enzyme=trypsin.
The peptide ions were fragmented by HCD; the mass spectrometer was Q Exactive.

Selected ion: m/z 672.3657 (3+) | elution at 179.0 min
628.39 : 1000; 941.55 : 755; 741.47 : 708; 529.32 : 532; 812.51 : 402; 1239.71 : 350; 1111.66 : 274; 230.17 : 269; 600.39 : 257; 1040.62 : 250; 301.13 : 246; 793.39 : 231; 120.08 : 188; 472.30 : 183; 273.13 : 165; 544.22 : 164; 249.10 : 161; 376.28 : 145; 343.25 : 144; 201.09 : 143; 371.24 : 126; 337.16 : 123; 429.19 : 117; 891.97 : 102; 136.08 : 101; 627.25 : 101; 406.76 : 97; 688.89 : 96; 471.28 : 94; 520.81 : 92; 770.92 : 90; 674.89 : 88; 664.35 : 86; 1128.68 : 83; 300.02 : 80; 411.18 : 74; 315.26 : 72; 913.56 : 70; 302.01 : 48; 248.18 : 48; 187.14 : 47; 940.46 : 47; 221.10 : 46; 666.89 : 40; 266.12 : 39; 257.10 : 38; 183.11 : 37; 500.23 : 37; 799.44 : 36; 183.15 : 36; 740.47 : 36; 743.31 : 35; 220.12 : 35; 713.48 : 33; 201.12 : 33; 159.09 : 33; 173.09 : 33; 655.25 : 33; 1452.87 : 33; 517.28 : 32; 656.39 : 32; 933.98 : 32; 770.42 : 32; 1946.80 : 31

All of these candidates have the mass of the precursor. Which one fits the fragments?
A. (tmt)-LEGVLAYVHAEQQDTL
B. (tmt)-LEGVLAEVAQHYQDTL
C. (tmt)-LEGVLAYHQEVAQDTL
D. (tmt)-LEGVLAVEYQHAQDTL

B, (tmt)-LEGVLAEVAQHYQDTL. Compare the matched b and y ions: 8 for A, 13 for B, 8 for C and 9 for D.

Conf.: 0.90
Peaks accounted for: 343.25 b1, 472.30 b2, 529.32 b3, 628.39 b4, 741.47 b5, 812.51 b6, 941.55 b7, 1040.62 b8, 1111.66 b9, 1239.71 b10, 688.89 b11^2, 770.42 b12^2, 891.97 b14^2, 933.98 b15-NH3^2, 315.26 a1, 600.39 a4, 713.48 a5, 173.09 AE-CO internal, 201.09 AE internal, 266.12 QH internal, 273.13 HY-CO internal, 301.13 HY internal, 337.16 AQH internal, 429.19 QHY internal, 500.23 AQHY internal, 544.22 HYQD internal, 136.08 immonium Y, 230.17 cleaved tag